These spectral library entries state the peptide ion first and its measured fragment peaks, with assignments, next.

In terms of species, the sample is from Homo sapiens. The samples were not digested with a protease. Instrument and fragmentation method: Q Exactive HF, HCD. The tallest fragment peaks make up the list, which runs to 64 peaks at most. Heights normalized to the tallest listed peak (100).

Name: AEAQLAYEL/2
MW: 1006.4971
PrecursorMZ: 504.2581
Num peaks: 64
70.066 8
72.082 21
73.048 7
84.045 11 imm E-H2O
86.097 92 imm L/I
87.045 7
89.060 62
91.058 11
101.071 9 imm Q
102.056 25 imm E
117.055 38
118.087 11
120.081 12
129.103 9
131.071 7
132.102 69 y1
133.086 100
136.076 41 imm Y
149.045 27
150.044 7
167.056 46
168.054 8
173.092 15 a2
177.112 44
187.108 13
189.124 6
197.129 12
199.181 8
200.103 10
201.087 27 b2
207.113 8
213.069 8
221.139 14
229.118 6
233.150 9
235.108 8
239.096 9
242.150 6
243.134 37 y2-H2O
265.119 12
272.124 13 b3
281.052 16
282.052 17
293.113 21
299.062 71
300.062 73
301.060 6
313.188 7 internal AQL
329.147 6 internal EAQ
344.977 15
345.977 22
357.148 7
359.029 10
360.030 19
364.152 7 internal AYE
400.183 7 b4
415.037 12
416.038 43
418.995 10
487.277 9
513.267 6 b5
584.305 7 b6
607.323 10
720.406 10
Est. probability: 99%